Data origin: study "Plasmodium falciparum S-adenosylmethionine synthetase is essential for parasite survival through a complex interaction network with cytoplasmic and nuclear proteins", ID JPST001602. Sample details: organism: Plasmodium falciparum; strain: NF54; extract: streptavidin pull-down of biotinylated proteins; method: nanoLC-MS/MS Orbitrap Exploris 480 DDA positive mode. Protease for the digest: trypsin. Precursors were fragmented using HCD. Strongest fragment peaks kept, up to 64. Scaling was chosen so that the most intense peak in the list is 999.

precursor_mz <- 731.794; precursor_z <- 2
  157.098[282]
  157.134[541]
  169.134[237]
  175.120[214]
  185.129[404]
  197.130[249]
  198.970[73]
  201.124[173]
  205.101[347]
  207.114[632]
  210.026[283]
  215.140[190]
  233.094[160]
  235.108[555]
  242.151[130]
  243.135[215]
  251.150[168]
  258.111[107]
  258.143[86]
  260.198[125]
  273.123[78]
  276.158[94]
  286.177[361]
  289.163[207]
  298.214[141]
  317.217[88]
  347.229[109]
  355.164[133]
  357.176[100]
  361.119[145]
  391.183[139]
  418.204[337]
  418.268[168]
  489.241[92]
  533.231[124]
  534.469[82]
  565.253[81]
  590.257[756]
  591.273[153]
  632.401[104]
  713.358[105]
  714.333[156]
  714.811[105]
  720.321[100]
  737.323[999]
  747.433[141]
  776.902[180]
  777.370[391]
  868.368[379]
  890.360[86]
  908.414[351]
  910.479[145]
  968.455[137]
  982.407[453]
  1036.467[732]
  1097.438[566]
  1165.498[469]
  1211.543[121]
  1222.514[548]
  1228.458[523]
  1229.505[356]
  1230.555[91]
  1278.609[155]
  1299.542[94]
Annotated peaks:
175.12,y1
289.16,y2
418.20,y3
533.23,y4
590.26,y5
737.32,y6
868.37,y7
982.41,y8
1097.44,y9
1228.46,y10
235.11,b2
207.11,a2
361.12,int(MDN)
Rank 1: YAMDNMFGDENR
P(correct): 99%
Modifications: none
Formula: C60H87N17O22S2
Share of listed intensity explained: 37%